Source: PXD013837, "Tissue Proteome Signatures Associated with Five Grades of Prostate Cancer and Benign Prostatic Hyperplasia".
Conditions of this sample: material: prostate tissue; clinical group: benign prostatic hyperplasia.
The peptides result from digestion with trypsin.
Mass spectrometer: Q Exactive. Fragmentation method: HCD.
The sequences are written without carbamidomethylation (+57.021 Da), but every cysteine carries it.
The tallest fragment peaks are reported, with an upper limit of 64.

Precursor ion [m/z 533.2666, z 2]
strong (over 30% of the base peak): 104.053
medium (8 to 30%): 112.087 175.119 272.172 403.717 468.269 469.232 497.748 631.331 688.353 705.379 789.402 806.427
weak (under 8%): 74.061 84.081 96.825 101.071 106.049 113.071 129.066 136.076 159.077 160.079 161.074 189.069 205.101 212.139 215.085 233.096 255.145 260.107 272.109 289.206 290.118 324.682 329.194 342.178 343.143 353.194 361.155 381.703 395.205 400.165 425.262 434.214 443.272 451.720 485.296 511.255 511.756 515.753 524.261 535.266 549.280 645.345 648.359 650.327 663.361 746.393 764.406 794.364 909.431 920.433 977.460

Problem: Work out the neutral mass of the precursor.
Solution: 1064.519 Da, i.e. (m/z − 1.00728) × 2.

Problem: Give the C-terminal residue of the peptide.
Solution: Arginine, symbol R.

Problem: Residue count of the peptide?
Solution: Its length is 10 residues.

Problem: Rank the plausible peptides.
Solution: AGMTGYGRPR
Est. probability: 99%
Alternatives: none found

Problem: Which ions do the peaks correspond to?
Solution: [(74.06, "Imm-T"), (101.07, "a2"), (104.05, "Imm-M"), (112.09, "Imm-R-NH3"), (129.07, "b2"), (136.08, "Imm-Y"), (159.08, "internal TG"), (161.07, "internal GM-CO"), (175.12, "y1"), (189.07, "internal GM"), (205.10, "internal MT-CO"), (215.09, "internal MT-H2O"), (233.10, "internal MT"), (255.15, "y2-NH3"), (260.11, "b3"), (272.11, "internal GMT-H2O"), (272.17, "y2"), (290.12, "internal GMT"), (324.68, "y5++"), (343.14, "b4-H2O"), (353.19, "y6++"), (361.16, "b4"), (395.21, "y7-NH3++"), (400.17, "b5-H2O"), (403.72, "y7++"), (434.21, "internal GYGR"), (468.27, "y4-NH3"), (485.30, "y4"), (497.75, "y9++"), (524.26, "precursor-H2O++"), (631.33, "y5-NH3"), (648.36, "y5"), (688.35, "y6-NH3"), (705.38, "y6"), (789.40, "y7-NH3"), (794.36, "b8"), (806.43, "y7"), (920.43, "y8-NH3"), (977.46, "y9-NH3")]

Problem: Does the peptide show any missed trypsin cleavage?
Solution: There are none.